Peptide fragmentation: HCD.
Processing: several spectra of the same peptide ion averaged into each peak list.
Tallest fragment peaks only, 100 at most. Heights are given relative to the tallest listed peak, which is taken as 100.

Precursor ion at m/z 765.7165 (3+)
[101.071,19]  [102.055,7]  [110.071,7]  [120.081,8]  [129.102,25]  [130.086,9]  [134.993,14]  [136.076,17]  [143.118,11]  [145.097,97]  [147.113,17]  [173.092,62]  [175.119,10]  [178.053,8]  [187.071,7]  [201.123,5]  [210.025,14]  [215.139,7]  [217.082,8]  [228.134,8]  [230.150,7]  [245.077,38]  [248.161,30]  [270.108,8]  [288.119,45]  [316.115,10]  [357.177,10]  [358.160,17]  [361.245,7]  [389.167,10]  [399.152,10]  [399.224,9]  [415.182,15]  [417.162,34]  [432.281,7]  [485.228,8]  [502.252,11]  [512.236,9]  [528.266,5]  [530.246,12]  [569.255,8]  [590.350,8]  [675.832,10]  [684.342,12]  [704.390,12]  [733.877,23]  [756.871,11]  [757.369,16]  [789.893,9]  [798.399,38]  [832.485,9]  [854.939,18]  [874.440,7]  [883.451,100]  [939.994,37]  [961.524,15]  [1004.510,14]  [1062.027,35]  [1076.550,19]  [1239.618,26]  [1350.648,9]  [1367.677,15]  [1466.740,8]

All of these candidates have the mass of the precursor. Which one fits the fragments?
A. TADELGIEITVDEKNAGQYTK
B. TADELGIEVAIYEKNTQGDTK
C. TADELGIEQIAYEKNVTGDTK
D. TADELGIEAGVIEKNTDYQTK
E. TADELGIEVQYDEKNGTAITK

The answer is E, TADELGIEVQYDEKNGTAITK. Matching b and y ions: 14 for A, 17 for B, 14 for C, 15 for D and 24 for E.

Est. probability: 99%
Annotated peaks:
| m/z | ion |
|---|---|
| 101.071 | imm(Q) |
| 102.055 | imm(E) |
| 129.102 | y1-H2O |
| 130.086 | y1-NH3 |
| 136.076 | imm(Y) |
| 145.097 | a2 |
| 147.113 | y1 |
| 173.092 | b2 |
| 187.071 | internal AD |
| 215.139 | internal IT |
| 217.082 | internal DE-CO |
| 228.134 | internal VQ |
| 230.150 | y2-H2O |
| 245.077 | internal DE |
| 248.161 | y2 |
| 270.108 | b3-H2O |
| 288.119 | b3 |
| 316.115 | internal ADE |
| 357.177 | internal EVQ |
| 358.160 | internal DEL |
| 361.245 | y3 |
| 389.167 | a4 |
| 399.152 | b4-H2O |
| 399.224 | internal GIEV |
| 415.182 | internal DELG |
| 417.162 | b4 |
| 432.281 | y4 |
| 502.252 | a5 |
| 512.236 | b5-H2O |
| 530.246 | b5 |
| 569.255 | b6-H2O |
| 590.350 | y6 |
| 675.832 | y12-NH3²⁺ |
| 684.342 | y12²⁺ |
| 704.390 | y7 |
| 733.877 | y13²⁺ |
| 798.399 | y14²⁺ |
| 832.485 | y8 |
| 854.939 | y15²⁺ |
| 874.440 | y16-H2O²⁺ |
| 883.451 | y16²⁺ |
| 939.994 | y17²⁺ |
| 961.524 | y9 |
| 1004.510 | y18²⁺ |
| 1062.027 | y19²⁺ |
| 1076.550 | y10 |
| 1239.618 | y11 |
| 1350.648 | y12-NH3 |
| 1367.677 | y12 |
| 1466.740 | y13 |